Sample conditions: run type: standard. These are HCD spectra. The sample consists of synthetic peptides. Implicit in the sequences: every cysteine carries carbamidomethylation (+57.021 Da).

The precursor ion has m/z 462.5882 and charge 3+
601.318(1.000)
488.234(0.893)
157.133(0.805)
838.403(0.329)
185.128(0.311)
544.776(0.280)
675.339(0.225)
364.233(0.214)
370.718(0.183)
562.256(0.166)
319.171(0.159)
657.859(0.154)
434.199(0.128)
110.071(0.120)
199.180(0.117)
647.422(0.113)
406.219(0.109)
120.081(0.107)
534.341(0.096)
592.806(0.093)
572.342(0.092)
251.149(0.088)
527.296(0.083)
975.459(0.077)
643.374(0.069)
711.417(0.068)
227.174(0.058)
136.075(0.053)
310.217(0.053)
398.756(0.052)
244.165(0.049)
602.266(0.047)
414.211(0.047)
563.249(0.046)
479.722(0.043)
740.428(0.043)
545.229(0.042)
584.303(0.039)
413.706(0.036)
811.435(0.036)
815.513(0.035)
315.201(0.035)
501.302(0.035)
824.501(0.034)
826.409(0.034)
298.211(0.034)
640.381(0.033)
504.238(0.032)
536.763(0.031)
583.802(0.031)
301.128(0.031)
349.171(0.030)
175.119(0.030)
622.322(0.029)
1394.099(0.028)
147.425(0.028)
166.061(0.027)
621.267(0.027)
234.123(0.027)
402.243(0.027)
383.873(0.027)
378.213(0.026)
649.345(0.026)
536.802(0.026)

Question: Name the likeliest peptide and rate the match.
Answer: ALLIHYIQDSGR
Certainty: confident

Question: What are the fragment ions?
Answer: 601.32 -> y10++ | 488.23 -> y8++ | 157.13 -> a2 | 838.40 -> y7 | 185.13 -> b2 | 544.78 -> y9++ | 675.34 -> y6 | 364.23 -> int LIH | 562.26 -> y5 | 319.17 -> y3 | 657.86 -> y11++ | 434.20 -> y4 | 110.07 -> imm H | 199.18 -> int LL-CO | 592.81 -> y10-NH3++ | 251.15 -> int IH | 527.30 -> int LIHY | 975.46 -> y8 | 711.42 -> b6 | 227.17 -> int LL | 136.08 -> imm Y | 414.21 -> int IHY | 479.72 -> y8-NH3++ | 545.23 -> y5-NH3 | 824.50 -> b7 | 298.21 -> b3 | 301.13 -> int HY | 175.12 -> y1 | 649.35 -> y11-NH3++

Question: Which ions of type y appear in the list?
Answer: y1, y3, y4, y5, y6, y7, y8, y9, y10 and y11.

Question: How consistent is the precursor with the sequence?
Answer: The calculated value is m/z 462.5894, and the resulting error is -2.5 ppm.